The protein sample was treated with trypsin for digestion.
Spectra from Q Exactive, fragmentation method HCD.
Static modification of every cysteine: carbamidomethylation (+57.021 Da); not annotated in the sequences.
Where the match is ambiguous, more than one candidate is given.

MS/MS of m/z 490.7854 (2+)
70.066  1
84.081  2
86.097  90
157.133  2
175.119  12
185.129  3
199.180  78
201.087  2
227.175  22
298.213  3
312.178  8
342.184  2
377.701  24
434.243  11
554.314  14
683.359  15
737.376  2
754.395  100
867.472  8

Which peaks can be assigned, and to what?
754.395: y5+; 86.097: Imm-L/I; 199.180: a2+; 377.701: y5++; 227.175: b2+; 683.359: y4+; 554.314: y3+; 175.119: y1+; 434.243: y6++; 312.178: y2+; 867.472: y6+; 185.129: int. IA; 298.213: b3+; 201.087: int. AE; 342.184: y4++; 157.133: int. IA-CO

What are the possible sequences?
{"LIAEK(gg)HR": "99%"}

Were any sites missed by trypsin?
No missed cleavages.

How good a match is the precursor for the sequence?
Calculation gives m/z 490.7854, hence an error of -0.1 ppm.

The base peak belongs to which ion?
The ion y5+ accounts for m/z 754.395: the last 5 residues (AEKHR), charge 1+.

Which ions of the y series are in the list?
y1, y2, y3, y4, y5 and y6.